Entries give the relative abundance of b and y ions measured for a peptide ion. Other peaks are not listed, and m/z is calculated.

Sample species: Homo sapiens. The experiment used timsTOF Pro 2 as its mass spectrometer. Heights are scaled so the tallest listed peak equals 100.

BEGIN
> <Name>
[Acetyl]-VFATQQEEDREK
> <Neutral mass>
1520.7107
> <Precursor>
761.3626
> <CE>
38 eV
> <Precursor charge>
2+
# Ion m/z,intensity,Ion
805.369,100,y(6)
461.239,62,b(4)
717.357,50,b(6)
676.326,45,y(5)
1061.486,40,y(8)
933.427,34,y(7)
589.298,29,b(5)
END

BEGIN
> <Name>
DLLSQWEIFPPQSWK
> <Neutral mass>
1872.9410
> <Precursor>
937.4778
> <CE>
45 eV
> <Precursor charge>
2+
# Ion m/z,intensity,Ion
742.388,100,y(6)
557.293,96,b(5)
872.415,93,b(7)
1326.673,91,b(11)
429.234,84,b(4)
1131.583,74,y(9)
342.202,62,b(3)
889.457,59,y(7)
743.372,58,b(6)
645.336,40,y(5)
1002.541,17,y(8)
END

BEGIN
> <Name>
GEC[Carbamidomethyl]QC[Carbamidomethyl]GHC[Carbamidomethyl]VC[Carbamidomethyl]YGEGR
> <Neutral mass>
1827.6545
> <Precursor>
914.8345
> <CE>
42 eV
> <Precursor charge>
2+
# Ion m/z,intensity,Ion
692.213,100,b(6)
741.298,80,y(6)
1088.371,77,b(9)
1137.456,75,y(9)
418.204,72,y(4)
840.367,72,y(7)
635.191,68,b(5)
1000.398,55,y(8)
829.272,54,b(7)
1194.478,48,y(10)
581.268,28,y(5)
1354.509,23,y(11)
END

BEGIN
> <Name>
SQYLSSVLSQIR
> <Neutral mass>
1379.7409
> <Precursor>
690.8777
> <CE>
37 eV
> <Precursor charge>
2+
# Ion m/z,intensity,Ion
416.262,100,y(3)
889.510,62,y(8)
503.294,56,y(4)
802.478,51,y(7)
616.378,49,y(5)
1165.658,36,y(10)
1002.594,28,y(9)
715.446,20,y(6)
END

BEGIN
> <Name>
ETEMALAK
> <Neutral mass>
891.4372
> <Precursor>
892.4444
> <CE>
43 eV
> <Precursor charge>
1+
# Ion m/z,intensity,Ion
533.312,100,y(5)
402.271,70,y(4)
562.218,52,b(5)
746.339,42,b(7)
662.354,33,y(6)
END

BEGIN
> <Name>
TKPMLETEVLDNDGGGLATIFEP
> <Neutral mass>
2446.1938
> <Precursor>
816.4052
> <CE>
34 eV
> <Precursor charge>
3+
# Ion m/z,intensity,Ion
1028.517,100,b(20)²⁺
677.350,83,y(6)
515.268,76,b(9)²⁺
961.499,67,y(10)
700.370,67,b(6)
971.975,54,b(19)²⁺
505.266,51,y(4)
921.451,46,b(18)²⁺
1029.529,43,b(9)
571.327,40,b(5)
800.880,39,b(15)²⁺
1142.613,39,b(10)
930.460,29,b(8)
885.933,7,b(17)²⁺
END

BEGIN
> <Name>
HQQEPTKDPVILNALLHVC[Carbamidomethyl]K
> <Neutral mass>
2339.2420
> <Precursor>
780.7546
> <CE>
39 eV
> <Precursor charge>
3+
# Ion m/z,intensity,Ion
482.728,100,b(8)²⁺
534.305,84,y(9)²⁺
656.355,82,y(5)
637.330,80,b(11)²⁺
580.788,71,b(10)²⁺
523.226,63,b(4)
721.326,63,b(6)
688.908,56,y(12)²⁺
750.894,51,b(13)²⁺
406.212,47,y(3)
1097.576,46,b(19)²⁺
786.412,41,b(14)²⁺
964.448,38,b(8)
1067.603,37,y(9)
769.439,34,y(6)
954.519,32,y(8)
840.476,30,y(7)
1180.687,29,y(10)
END

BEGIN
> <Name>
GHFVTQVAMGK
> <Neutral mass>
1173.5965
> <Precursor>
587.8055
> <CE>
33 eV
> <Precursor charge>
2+
# Ion m/z,intensity,Ion
734.387,100,y(7)
505.280,93,y(5)
670.331,93,b(6)
342.156,82,b(3)
335.175,69,y(3)
406.212,68,y(4)
833.455,65,y(8)
840.436,40,b(8)
542.272,31,b(5)
980.523,30,y(9)
441.224,17,b(4)
769.399,7,b(7)
END

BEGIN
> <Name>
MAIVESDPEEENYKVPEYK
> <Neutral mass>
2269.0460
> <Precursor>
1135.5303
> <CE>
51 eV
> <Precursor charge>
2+
# Ion m/z,intensity,Ion
316.169,100,b(3)
310.176,77,y(2)
536.271,73,y(4)
972.434,61,b(9)
1524.722,60,y(12)
926.498,44,y(7)
746.339,30,b(7)
635.340,22,y(5)
415.237,7,b(4)
END

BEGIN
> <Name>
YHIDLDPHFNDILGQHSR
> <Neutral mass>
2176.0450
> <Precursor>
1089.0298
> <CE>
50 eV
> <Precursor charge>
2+
# Ion m/z,intensity,Ion
301.130,100,b(2)
810.458,78,y(7)
399.210,66,y(3)
1535.735,63,y(13)
697.374,57,y(6)
529.241,41,b(4)
1186.596,41,y(10)
1420.708,41,y(12)
925.485,32,y(8)
757.352,32,b(6)
END

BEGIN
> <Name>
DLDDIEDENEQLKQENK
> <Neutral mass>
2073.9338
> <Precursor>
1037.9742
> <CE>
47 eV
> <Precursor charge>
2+
# Ion m/z,intensity,Ion
816.326,100,b(7)
646.352,92,y(5)
759.436,80,y(6)
701.299,77,b(6)
572.256,77,b(5)
1259.623,66,y(10)
459.172,52,b(4)
1429.597,46,b(12)
1374.650,8,y(11)
END